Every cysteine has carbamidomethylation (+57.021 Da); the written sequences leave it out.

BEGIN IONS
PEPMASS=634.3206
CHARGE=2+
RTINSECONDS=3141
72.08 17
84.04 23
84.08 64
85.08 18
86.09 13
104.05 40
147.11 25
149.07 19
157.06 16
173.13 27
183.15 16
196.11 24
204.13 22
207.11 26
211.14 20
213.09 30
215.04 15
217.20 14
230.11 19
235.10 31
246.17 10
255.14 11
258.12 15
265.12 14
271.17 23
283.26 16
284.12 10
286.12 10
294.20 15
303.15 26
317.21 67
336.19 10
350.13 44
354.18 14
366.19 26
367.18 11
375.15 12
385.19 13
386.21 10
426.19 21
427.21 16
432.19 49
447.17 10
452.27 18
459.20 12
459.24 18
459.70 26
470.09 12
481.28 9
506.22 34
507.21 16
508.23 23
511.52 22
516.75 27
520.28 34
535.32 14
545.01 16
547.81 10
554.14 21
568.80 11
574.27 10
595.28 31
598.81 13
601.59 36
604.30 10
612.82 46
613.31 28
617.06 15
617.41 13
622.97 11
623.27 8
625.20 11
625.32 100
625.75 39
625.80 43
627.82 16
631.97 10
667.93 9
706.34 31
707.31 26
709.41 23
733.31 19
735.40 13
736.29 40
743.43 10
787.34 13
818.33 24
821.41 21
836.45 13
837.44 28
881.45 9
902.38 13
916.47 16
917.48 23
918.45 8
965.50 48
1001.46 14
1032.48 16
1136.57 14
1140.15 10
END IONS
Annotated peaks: y1 +K = 147.11, y3 +LG = 317.21, y5 +AF = 535.32, y7 +AE = 735.40, y8 +T = 836.45, y9 +E = 965.50, y10 +K[+43.0058] = 1136.57, y10++ = 568.80, b2 +MK[+43.0058] = 303.15, b3 +E = 432.19, b6 +TAE = 733.31, b2-NH3 = 286.12, b7-NH3 = 787.34, precursor-H2O++ = 625.32, precursor-NH3++ = 625.80, imm. K-NH3 = 84.08, imm. L/I = 86.09, imm. M = 104.05
Interpretation: MK[+43.0058]ETAEAFLGK
P(correct): 90%
Close rivals: none in contention
Modifications: carbamylation on K2 | Theoretical neutral mass: 1266.6278 Da | Precursor error: -0.9 ppm | Explained intensity: 27% | Backbone bonds with an ion: 7 of 10 | Protein: Luminal-binding protein 5 (L484_007819, W9RWI9) | Position in protein: 160-170

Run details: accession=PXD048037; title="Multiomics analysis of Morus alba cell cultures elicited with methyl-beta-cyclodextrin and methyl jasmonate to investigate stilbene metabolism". Sample species: Morus alba. The proteins underwent trypsin digestion. Run on 6550 iFunnel Q-TOF LC/MS, fragmented with CID.